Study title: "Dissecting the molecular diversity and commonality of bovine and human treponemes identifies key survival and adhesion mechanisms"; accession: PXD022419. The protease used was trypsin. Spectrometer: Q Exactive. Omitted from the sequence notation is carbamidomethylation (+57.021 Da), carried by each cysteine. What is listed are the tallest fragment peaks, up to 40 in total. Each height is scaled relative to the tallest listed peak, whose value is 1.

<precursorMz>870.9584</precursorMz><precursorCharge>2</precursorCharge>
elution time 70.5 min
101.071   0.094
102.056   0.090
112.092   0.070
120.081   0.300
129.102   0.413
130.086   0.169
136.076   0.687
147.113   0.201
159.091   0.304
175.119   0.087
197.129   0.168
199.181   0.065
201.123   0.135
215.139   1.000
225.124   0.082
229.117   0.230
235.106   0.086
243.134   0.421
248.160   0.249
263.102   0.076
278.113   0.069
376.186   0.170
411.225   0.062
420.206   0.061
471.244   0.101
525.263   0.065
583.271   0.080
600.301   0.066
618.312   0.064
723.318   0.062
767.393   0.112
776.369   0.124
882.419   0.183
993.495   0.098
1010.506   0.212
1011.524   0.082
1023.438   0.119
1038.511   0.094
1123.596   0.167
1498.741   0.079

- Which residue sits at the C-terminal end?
  It is lysine (K).

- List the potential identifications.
  EIIDFIKDLENYTK
Probability correct: 99%

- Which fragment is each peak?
  102.06 (a1) | 120.08 (imm(F)) | 129.10 (y1-H2O) | 130.09 (y1-NH3) | 136.08 (imm(Y)) | 147.11 (y1) | 201.12 (int ID-CO) | 215.14 (a2) | 225.12 (b2-H2O) | 229.12 (int ID) | 235.11 (int DF-CO) | 243.13 (b2) | 248.16 (y2) | 263.10 (int DF) | 278.11 (int NY) | 376.19 (int IDF) | 411.23 (y3) | 471.24 (b4) | 525.26 (y4) | 600.30 (b5-H2O) | 618.31 (b5) | 767.39 (y6) | 882.42 (y7) | 993.50 (y8-NH3) | 1010.51 (y8) | 1123.60 (y9)

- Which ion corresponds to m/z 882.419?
  m/z 882.419 is due to y7, that is, the last 7 residues (DLENYTK), charge 1+.

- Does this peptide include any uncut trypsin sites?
  The count is 1, after K7.

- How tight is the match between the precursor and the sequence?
  Since the calculated m/z is 870.9564, the error works out to +2.3 ppm.

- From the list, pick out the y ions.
  y1, y2, y3, y4, y6, y7, y8 and y9.